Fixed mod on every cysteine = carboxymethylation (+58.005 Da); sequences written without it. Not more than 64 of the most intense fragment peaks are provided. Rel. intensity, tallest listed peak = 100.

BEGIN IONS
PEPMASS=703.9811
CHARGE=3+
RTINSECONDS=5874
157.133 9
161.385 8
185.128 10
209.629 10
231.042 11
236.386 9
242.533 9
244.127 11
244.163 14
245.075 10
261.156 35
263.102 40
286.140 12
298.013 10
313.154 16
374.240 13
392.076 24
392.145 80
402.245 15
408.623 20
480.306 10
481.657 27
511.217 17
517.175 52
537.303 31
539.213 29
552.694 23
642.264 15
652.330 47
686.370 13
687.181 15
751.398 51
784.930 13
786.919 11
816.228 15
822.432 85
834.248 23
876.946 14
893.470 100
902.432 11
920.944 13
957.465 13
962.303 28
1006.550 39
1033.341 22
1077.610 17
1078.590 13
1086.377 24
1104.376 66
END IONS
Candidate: CDDPDTEQAALAAVDYINK
Confidence: confident, 99%
Alternative assignments: n/a
Molecular formula: C88H136N22O36S
Calculated monoisotopic mass: 2108.9208 Da
Precursor error: +0.3 ppm
Explained intensity: 53%
Cleavages seen: 12 of 18
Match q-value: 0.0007
Protein: Alpha-2-HS-glycoprotein (AHSG, P12763)
Location: 32-50
Cleavage: one end was not made by the enzyme
Residues whose order the peaks leave open: C1-D3, P4-E7, N18-K19
Peak identities:
ion	m/z
int. AL-CO	157.13
int. AL	185.13
y2-NH3	244.13
y2	261.16
int. AVD	286.14
y3	374.24
b3	392.08
y4	537.30
y5	652.33
y6	751.40
b7-H2O	816.23
y7	822.43
b7	834.25
y8	893.47
b8	962.30
y9	1006.55
b9	1033.34
b10-H2O	1086.38
b10	1104.38

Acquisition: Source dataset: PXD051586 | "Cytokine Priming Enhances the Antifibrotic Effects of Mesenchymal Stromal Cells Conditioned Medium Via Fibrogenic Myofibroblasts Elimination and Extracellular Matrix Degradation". The sample under study is from Homo sapiens. Recorded for this sample: strain: adipose-derived mesenchymal stromal cells; material: conditioned medium; treatment: none (resting); extract: proteins retained on 3 kDa filter. The enzyme used for digestion was trypsin. MS used: Orbitrap Fusion.